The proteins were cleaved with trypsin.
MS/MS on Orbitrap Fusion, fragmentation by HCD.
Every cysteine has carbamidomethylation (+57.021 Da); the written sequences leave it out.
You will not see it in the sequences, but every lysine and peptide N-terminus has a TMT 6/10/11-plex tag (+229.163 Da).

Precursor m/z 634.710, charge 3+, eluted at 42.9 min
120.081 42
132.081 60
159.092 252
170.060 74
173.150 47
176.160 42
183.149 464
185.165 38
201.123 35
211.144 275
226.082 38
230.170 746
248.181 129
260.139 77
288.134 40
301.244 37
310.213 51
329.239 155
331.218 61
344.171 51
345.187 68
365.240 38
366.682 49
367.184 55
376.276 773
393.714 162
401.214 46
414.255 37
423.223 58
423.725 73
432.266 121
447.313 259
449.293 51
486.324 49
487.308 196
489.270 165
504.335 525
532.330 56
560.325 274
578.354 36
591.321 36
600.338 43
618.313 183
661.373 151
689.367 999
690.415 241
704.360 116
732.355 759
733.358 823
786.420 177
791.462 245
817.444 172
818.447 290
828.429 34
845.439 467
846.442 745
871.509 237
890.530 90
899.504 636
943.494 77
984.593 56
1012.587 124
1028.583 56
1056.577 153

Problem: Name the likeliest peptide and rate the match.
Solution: TTQEPLIVTWQK
Reliability: 99%

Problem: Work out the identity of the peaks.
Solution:
689.367	b4+
376.276	y1+
230.170	intact tag
899.504	b6+
504.335	y2+
560.325	b3+
159.092	imm W
791.462	y4+
690.415	y3+
871.509	a6+
487.308	y2-NH3+
786.420	b5+
661.373	a4+
1012.587	b7+
432.266	b2+
890.530	y5+
331.218	b1+
984.593	a7+
532.330	a3+
486.324	y2-H2O+
414.255	b2-H2O+

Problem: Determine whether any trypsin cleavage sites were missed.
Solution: None were missed.